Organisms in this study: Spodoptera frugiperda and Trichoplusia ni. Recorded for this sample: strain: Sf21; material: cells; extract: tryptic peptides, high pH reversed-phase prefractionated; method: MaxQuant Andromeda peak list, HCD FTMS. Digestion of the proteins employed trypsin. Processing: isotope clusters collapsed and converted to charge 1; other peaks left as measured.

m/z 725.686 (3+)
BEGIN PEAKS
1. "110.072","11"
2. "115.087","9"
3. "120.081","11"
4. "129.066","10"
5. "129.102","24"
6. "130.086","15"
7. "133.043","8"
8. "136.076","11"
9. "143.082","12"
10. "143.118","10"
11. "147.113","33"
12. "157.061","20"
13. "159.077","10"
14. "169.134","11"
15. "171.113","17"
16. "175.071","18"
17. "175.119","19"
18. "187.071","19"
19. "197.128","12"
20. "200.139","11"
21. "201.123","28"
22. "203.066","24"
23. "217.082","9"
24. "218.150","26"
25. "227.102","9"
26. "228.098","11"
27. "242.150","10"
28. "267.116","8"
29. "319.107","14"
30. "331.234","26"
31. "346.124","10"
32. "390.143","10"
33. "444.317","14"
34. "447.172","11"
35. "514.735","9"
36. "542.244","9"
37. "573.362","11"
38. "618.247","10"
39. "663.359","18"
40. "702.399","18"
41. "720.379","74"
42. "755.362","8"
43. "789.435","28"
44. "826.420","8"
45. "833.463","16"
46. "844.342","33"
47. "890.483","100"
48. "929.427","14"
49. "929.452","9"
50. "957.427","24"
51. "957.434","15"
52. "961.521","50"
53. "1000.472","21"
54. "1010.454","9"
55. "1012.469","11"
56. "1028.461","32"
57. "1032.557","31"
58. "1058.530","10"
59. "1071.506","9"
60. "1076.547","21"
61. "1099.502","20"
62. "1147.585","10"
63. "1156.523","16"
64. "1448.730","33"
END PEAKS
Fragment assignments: 115.087 -> internal AA-CO; 129.066 -> internal AG; 129.102 -> y1-H2O; 130.086 -> y1-NH3; 143.082 -> internal AA; 147.113 -> y1; 159.077 -> internal GE-CO; 175.071 -> a2; 187.071 -> internal GE; 200.139 -> y2-H2O; 201.123 -> y2-NH3; 203.066 -> b2; 217.082 -> internal SE; 218.150 -> y2; 227.102 -> internal PE; 331.234 -> y3; 346.124 -> internal SEE; 444.317 -> y4; 447.172 -> internal ETSE; 514.735 -> b10²⁺; 573.362 -> y5; 618.247 -> b6; 702.399 -> y6; 789.435 -> y7; 844.342 -> b8; 890.483 -> y8; 929.427 -> a9; 957.427 -> b9; 1000.472 -> a10; 1010.454 -> b10-H2O; 1028.461 -> b10; 1058.530 -> y10-H2O; 1071.506 -> a11; 1076.547 -> y10; 1099.502 -> b11; 1147.585 -> y11; 1156.523 -> b12
Sequences that fit:
- SDDGSRPELAAGETSEEILAK, probability 99%
PTMs: none | Chemical formula: C89H147N25O38 | Calculated monoisotopic mass: 2174.0339 Da | Share of listed intensity explained: 61% | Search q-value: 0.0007 | Observed mass: 2174.036 Da | Order not fixed by the main ion series: S1-D2, D3-R6, P7-E8